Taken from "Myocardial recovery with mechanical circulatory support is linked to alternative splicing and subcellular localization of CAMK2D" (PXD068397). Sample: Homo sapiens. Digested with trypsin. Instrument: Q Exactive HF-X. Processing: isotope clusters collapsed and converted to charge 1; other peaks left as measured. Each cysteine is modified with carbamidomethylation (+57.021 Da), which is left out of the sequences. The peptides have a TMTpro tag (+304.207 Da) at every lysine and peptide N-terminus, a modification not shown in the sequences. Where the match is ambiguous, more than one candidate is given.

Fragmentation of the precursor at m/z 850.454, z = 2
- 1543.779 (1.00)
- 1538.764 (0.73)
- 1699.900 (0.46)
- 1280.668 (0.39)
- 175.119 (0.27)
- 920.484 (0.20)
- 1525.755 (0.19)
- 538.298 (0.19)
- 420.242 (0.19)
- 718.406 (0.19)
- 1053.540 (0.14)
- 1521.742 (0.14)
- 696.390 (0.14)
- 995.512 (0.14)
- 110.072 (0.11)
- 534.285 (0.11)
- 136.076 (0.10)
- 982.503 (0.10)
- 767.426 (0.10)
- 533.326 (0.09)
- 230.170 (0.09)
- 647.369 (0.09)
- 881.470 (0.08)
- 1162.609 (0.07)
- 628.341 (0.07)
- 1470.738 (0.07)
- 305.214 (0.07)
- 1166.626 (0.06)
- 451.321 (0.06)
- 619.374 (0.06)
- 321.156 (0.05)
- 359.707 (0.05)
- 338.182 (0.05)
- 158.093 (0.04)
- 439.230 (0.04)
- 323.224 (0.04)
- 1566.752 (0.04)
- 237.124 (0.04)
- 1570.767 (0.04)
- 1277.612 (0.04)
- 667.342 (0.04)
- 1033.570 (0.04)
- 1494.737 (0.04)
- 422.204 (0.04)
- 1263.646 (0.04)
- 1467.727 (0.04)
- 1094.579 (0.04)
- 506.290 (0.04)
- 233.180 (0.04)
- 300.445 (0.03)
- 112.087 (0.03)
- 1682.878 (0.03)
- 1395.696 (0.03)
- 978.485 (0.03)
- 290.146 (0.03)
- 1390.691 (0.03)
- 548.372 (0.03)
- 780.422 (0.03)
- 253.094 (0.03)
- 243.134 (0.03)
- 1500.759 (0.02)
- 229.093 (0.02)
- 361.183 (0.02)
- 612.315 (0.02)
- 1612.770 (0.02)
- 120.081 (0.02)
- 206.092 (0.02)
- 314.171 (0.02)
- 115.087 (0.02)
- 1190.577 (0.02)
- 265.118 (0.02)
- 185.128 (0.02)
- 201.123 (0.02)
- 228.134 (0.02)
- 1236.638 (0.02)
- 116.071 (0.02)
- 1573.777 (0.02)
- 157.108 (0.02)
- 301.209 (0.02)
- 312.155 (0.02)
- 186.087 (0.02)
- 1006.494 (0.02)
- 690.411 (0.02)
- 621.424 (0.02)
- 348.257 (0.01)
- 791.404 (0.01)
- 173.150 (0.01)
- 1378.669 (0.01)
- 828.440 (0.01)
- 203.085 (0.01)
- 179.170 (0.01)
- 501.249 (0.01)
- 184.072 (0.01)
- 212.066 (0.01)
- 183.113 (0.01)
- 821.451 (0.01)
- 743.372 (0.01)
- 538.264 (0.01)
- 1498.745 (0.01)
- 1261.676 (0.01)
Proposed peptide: N(+0.98)NIAMALEVTYR
Match probability: 99%
Elemental formula: C68[13C]7H123N17[15N]2O23S | Explained intensity: 43% | From protein: ATP synthase peripheral stalk subunit b, mitochondrial (ATP5PB, P24539) | Observed mass: 1698.893 Da | Residues the ladder does not order: M5-A6
Fragment ions:
| m/z | ion |
|---|---|
| 175.119 | y1 +R |
| 338.182 | y2 +Y |
| 439.230 | y3 +T |
| 538.298 | y4 +V |
| 667.342 | y5 +E |
| 780.422 | y6 +L |
| 982.503 | y8 +MA |
| 1053.540 | y9 +A |
| 1166.626 | y10 +I |
| 1280.668 | y11 +N |
| 420.242 | b1 +N(+0.98) |
| 534.285 | b2 +N |
| 647.369 | b3 +I |
| 718.406 | b4 +A |
| 920.484 | b6 +MA |
| 1033.570 | b7 +L |
| 1162.609 | b8 +E |
| 1261.676 | b9 +V |
| 157.108 | y1-H2O |
| 158.093 | y1-NH3 |
| 321.156 | y2-NH3 |
| 422.204 | y3-NH3 |
| 1263.646 | y11-NH3 |
| 506.290 | a2 |
| 619.374 | a3 |
| 690.411 | a4 |
| 1699.900 | precursor |
| 314.171 | internal ALE |
| 112.087 | immonium R-NH3 |
| 136.076 | immonium Y |
| 305.214 | tag ion |